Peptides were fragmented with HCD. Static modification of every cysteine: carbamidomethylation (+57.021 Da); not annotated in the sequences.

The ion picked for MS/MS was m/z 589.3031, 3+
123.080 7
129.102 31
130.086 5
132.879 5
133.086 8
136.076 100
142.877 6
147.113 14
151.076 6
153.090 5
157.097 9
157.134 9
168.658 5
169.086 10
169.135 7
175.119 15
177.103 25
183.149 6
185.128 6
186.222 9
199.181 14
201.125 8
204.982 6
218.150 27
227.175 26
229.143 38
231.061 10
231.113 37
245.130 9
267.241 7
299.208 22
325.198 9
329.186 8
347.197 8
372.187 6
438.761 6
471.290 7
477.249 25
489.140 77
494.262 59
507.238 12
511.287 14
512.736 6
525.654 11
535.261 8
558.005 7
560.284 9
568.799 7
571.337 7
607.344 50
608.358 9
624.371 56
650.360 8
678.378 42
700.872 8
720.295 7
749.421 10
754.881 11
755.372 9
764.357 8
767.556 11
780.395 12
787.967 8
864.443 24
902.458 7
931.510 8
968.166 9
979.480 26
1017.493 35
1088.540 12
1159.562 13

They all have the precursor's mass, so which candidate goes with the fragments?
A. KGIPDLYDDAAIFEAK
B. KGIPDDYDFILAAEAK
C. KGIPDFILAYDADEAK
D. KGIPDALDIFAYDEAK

A, which is KGIPDLYDDAAIFEAK.

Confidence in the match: secure
Interpreted peaks: y1-H2O = 129.102, y1-NH3 = 130.086, imm Y = 136.076, y1 = 147.113, internal-AI-CO = 157.134, internal-AI = 185.128, y2-NH3 = 201.125, y2 = 218.150, internal-DD = 231.061, b3 = 299.208, y3-H2O = 329.186, y3 = 347.197, y4 = 494.262, b5 = 511.287, y5 = 607.344, b6 = 624.371, y6 = 678.378, y7 = 749.421, y8 = 864.443, b8 = 902.458, y9 = 979.480, b9 = 1017.493, b10 = 1088.540, b11 = 1159.562